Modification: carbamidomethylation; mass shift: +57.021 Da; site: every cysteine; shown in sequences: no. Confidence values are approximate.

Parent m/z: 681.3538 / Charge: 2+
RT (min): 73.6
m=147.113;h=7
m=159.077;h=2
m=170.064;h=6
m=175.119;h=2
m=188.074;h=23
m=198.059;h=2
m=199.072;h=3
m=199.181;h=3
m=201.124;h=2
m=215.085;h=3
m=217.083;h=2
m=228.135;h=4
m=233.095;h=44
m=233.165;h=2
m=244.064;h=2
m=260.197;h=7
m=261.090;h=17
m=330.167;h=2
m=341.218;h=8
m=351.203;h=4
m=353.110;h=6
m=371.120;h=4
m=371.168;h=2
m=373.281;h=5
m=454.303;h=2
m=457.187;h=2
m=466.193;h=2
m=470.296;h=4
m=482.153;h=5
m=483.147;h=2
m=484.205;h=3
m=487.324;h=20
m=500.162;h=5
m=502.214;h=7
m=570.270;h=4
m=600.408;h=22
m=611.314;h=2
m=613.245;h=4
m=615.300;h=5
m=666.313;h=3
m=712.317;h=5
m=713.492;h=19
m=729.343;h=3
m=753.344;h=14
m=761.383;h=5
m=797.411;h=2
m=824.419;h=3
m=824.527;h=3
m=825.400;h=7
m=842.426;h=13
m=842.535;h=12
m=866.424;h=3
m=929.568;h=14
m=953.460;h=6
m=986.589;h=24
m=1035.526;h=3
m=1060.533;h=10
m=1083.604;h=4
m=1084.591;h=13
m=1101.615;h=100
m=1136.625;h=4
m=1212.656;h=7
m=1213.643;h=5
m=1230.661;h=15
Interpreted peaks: 147.113 is y1, 260.197 is y2, 373.281 is y3, 487.324 is y4, 600.408 is y5, 713.492 is y6, 842.535 is y7, 929.568 is y8, 986.589 is y9, 1101.615 is y10, 1230.661 is y11, 261.090 is b2, 470.296 is y4-NH3, 824.527 is y7-H2O, 1083.604 is y10-H2O, 1084.591 is y10-NH3, 1212.656 is y11-H2O, 1213.643 is y11-NH3, 233.095 is a2, 199.072 is int(SE-H2O), 217.083 is int(SE), 228.135 is int(LN), 330.167 is int(SEL), 341.218 is int(LLN), 454.303 is int(LLNL)
Possible sequences:
#1 MEN(+0.98)GSELLNLLK (firm, 99%)
Modified residues: deamidation on N3 | Share of listed intensity explained: 66% | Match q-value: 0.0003 | Protein match: Uncharacterized protein (FUT82_06750, A0A0B7GW28) | Protein positions: 1-12 | Observed mass: 1360.693 Da | Order not fixed by the main ion series: none

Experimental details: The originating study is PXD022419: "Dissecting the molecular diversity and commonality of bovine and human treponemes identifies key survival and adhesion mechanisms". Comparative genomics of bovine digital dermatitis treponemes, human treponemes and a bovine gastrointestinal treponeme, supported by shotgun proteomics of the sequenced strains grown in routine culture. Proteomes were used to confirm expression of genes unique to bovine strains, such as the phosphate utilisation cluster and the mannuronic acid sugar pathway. Conditions of this sample: organism: Treponema phagedenis; material: cell pellet. Enzyme: trypsin. Data acquired on Q Exactive.